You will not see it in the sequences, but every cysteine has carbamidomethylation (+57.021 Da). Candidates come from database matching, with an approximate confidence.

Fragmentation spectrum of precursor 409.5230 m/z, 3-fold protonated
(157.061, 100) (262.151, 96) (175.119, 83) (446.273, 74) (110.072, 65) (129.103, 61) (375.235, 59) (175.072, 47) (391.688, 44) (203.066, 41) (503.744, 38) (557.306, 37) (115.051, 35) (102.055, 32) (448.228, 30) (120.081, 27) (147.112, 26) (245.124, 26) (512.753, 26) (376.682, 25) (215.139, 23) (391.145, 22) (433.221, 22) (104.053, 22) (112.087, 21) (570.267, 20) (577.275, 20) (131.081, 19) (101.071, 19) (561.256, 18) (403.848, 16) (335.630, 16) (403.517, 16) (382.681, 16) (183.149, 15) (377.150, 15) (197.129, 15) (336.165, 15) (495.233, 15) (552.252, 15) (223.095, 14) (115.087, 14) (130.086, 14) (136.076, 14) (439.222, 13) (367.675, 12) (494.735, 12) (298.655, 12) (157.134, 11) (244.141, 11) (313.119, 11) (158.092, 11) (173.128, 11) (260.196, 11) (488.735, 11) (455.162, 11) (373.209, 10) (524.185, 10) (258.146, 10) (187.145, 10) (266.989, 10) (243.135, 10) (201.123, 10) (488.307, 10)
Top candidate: SDEIGEQALSR with a sodium ion in place of a proton (+21.982 Da); the site is not settled - 90%
Observed mass: 1225.547 Da
Fragment assignments: y1 = 175.119; y2 = 262.151; y3 = 375.235; y4 = 446.273; y7^2 = 391.688; y8^2 = 448.228; y9^2 = 512.753; y10^2 = 570.267; b2 = 203.066; y1-NH3 = 158.092; y2-H2O = 244.141; y2-NH3 = 245.124; y5-NH3 = 557.306; y7-H2O^2 = 382.681; y8-H2O^2 = 439.222; y9-H2O^2 = 503.744; y10-H2O^2 = 561.256; a2 = 175.072; precursor-H2O^3 = 403.517; precursor-NH3^3 = 403.848; internal-LS-CO = 173.128; internal-LS = 201.123; internal-EI-CO = 215.139; internal-EI = 243.135; immonium Q = 101.071; immonium E = 102.055; immonium R-NH3 = 112.087

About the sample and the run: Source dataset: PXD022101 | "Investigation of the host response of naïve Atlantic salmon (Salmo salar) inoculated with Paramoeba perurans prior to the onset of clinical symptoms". Sample from Salmo salar. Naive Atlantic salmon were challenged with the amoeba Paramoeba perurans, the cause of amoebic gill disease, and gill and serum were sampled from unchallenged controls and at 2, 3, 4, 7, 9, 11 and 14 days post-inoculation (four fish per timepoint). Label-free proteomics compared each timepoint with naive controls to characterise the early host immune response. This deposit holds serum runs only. Sample conditions: material: blood serum. Digestion protease: trypsin. MS2 spectra: HCD, acquired on Q Exactive.